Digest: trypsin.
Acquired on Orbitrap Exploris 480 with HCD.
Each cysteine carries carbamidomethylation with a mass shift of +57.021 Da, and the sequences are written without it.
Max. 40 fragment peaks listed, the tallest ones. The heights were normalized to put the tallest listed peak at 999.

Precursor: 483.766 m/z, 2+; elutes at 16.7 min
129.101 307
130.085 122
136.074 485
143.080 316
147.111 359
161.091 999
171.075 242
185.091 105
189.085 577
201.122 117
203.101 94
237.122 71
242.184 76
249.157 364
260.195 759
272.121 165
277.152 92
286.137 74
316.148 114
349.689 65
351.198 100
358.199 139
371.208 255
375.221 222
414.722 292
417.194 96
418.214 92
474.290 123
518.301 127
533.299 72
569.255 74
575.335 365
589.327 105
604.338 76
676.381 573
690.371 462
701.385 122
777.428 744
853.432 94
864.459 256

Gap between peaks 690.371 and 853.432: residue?
The spacing comes out at 163.061. That corresponds to tyrosine (Y), residue mass 163.063.

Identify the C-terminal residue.
K = lysine.

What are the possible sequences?
1) LYTASGAGVK: confident, 99%

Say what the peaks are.
y1	147.111
y7	589.327
y8	690.371
y9	853.432
b2	277.152
y1-H2O	129.101
y1-NH3	130.085
y9-H2O++	418.214
a2	249.157
imm. Y	136.074

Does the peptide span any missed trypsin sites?
No.

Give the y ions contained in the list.
y1, y7, y8 and y9.

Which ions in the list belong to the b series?
b2.